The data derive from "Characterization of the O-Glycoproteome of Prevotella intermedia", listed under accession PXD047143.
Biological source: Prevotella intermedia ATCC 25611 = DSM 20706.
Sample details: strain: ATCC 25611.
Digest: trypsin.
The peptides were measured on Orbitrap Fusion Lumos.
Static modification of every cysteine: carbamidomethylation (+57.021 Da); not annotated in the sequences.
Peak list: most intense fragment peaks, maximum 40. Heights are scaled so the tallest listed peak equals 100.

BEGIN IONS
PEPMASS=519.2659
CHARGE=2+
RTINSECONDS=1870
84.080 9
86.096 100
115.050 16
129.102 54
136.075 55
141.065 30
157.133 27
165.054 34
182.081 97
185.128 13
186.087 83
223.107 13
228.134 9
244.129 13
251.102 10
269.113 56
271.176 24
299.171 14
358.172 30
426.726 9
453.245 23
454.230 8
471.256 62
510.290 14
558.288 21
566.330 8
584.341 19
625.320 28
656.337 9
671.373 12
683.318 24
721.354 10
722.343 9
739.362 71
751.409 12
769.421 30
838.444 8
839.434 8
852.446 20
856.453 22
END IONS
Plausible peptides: {"GGALNDKLSY": 0.99}
Monoisotopic mass: 1036.5189 Da | Bonds covered: 8 of 9 | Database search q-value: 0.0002 | Measured neutral mass: 1036.517 Da | Cleavage: one end was not made by the enzyme | Order not fixed by the main ion series: none
Fragment assignments: immonium K-NH3 at 84.080 | immonium L/I at 86.096 | b(2) at 115.050 | immonium Y at 136.075 | AL-CO internal at 157.133 | y(1) at 182.081 | AL internal at 185.128 | b(3) at 186.087 | LN internal at 228.134 | DK internal at 244.129 | y(2)-H2O at 251.102 | y(2) at 269.113 | a(4) at 271.176 | b(4) at 299.171 | NDK internal at 358.172 | y(7)²⁺ at 426.726 | LNDK internal at 471.256 | y(4) at 510.290 | y(5) at 625.320 | b(7) at 656.337 | y(6)-H2O at 721.354 | y(6)-NH3 at 722.343 | y(6) at 739.362 | b(8)-H2O at 751.409 | b(8) at 769.421 | b(9)-H2O at 838.444 | y(7) at 852.446 | b(9) at 856.453